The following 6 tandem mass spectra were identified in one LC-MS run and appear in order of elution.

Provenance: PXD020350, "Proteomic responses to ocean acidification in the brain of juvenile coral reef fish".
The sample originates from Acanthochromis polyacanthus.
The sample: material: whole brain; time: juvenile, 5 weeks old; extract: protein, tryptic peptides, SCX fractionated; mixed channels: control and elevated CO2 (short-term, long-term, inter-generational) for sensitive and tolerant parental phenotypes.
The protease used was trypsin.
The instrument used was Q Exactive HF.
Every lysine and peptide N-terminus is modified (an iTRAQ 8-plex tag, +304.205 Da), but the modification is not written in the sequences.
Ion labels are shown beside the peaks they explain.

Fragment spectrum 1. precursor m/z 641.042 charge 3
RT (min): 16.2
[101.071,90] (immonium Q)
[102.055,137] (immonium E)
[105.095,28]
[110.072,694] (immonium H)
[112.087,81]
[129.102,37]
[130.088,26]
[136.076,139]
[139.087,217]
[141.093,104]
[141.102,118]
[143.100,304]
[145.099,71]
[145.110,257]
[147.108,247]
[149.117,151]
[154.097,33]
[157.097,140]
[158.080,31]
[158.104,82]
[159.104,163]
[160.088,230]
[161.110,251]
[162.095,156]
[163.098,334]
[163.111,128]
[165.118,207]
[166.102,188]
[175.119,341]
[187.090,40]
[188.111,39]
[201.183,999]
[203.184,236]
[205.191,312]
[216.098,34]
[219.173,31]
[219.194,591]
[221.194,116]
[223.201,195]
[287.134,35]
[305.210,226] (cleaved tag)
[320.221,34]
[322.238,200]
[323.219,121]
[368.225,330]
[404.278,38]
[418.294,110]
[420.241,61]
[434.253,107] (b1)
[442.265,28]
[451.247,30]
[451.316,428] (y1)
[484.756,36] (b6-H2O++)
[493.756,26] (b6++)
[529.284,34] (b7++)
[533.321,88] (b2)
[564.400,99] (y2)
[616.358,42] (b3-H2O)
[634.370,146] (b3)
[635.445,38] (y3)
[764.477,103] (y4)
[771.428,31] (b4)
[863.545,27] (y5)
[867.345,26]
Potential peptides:
1. EVTHSQAVEALK selected as M+1, probability 99%

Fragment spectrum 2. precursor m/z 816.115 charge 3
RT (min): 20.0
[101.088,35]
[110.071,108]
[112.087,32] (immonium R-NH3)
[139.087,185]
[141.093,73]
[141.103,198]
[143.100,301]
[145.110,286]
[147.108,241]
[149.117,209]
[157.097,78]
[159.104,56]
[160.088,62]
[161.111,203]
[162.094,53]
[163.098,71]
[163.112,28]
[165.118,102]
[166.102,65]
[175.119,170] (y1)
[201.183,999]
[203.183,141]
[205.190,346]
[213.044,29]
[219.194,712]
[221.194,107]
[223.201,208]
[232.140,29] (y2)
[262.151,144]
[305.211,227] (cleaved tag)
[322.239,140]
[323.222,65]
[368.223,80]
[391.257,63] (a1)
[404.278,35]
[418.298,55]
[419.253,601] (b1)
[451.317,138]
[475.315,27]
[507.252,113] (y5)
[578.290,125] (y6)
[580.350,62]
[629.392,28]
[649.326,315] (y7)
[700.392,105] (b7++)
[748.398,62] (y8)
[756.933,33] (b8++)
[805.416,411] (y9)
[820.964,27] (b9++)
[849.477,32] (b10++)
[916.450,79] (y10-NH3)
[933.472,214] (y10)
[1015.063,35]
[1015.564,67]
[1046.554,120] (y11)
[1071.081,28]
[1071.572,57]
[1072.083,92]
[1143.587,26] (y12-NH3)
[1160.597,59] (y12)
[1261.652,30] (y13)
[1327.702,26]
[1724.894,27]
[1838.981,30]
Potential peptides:
1. NKGEFTNLQGVAASSTGR selected as M+1, probability 99%

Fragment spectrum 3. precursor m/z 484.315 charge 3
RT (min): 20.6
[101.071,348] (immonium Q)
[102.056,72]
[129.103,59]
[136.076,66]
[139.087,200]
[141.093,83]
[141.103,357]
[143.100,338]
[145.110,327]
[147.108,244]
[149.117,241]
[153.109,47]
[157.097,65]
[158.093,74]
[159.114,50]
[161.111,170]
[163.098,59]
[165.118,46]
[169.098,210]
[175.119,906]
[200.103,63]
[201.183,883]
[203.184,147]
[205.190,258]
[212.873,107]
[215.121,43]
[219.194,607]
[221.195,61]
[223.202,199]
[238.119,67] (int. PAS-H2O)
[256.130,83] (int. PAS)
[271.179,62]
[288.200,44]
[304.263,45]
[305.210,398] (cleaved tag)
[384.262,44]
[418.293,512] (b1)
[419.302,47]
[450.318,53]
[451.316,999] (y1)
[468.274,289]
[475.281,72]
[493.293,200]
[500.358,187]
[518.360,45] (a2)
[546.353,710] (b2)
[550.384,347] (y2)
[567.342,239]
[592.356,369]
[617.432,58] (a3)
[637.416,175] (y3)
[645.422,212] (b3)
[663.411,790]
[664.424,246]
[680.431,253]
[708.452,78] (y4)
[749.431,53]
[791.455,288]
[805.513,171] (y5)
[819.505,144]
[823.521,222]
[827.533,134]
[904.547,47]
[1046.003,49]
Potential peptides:
1. IQVPASVK selected as M+1, probability 99%
Source protein: Mannose-6-phosphate isomerase (A0A3Q1H414)
Position in protein: 349-356

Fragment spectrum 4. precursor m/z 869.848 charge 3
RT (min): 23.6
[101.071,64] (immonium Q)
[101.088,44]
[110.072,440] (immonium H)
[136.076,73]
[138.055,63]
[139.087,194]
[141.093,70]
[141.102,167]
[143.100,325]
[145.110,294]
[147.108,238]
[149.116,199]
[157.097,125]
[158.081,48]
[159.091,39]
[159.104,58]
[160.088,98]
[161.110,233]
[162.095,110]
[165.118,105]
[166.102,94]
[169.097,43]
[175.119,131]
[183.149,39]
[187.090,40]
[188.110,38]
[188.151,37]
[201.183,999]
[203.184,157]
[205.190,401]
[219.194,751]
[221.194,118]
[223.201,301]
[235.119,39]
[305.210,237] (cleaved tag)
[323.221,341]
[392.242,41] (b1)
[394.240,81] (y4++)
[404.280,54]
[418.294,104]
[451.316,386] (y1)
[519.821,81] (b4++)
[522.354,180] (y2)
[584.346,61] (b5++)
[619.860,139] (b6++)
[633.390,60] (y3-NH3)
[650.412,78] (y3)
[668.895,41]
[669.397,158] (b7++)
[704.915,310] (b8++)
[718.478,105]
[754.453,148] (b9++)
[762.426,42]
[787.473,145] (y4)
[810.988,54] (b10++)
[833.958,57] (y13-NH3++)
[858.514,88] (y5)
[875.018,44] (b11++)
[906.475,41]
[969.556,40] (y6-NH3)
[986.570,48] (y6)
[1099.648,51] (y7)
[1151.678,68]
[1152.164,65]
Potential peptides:
1. SKVDEAVAVLQAHQAK selected as M+1, probability 99%

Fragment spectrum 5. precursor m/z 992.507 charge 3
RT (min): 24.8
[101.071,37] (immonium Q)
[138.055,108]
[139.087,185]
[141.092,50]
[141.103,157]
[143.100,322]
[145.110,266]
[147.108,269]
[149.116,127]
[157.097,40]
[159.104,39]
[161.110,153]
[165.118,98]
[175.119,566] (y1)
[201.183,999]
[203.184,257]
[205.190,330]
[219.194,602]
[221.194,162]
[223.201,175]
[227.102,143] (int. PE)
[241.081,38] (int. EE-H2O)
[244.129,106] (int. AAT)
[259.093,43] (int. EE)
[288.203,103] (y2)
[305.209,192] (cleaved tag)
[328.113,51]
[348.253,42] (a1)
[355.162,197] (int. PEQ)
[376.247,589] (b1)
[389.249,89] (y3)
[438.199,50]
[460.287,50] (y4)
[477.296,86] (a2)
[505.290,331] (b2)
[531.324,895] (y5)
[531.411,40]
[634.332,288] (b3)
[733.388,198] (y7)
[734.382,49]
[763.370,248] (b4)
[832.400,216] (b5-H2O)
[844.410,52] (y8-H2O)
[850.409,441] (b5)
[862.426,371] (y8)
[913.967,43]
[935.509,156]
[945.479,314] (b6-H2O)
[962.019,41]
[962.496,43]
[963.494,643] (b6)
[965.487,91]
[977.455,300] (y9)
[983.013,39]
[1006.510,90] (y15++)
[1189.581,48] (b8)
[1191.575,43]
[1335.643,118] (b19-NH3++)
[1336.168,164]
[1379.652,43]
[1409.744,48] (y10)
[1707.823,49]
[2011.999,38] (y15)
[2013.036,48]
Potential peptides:
1. AEEESLPEQTFKDESDAATLR selected as M+1, probability 99%

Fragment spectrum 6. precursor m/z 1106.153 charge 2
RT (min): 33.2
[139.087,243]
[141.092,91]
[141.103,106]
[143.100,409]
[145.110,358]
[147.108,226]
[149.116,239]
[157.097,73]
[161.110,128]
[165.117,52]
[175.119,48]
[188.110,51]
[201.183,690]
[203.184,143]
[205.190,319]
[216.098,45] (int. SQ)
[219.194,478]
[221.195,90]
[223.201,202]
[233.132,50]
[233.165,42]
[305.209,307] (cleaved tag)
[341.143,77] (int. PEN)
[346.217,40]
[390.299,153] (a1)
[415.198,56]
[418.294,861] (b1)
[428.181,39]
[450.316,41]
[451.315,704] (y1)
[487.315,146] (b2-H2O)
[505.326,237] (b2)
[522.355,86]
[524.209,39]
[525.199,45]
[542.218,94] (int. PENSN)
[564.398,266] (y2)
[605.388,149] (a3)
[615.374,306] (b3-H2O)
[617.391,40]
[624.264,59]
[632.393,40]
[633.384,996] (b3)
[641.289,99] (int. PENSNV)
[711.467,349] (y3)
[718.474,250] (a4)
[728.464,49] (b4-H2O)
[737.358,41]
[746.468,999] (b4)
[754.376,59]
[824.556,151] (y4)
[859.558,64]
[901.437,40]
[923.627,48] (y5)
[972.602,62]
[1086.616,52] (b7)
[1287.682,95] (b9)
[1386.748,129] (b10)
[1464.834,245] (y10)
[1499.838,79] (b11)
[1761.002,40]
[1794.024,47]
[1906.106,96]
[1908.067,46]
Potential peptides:
1. LSQLPENSNVIFLK selected as M+1, probability 99%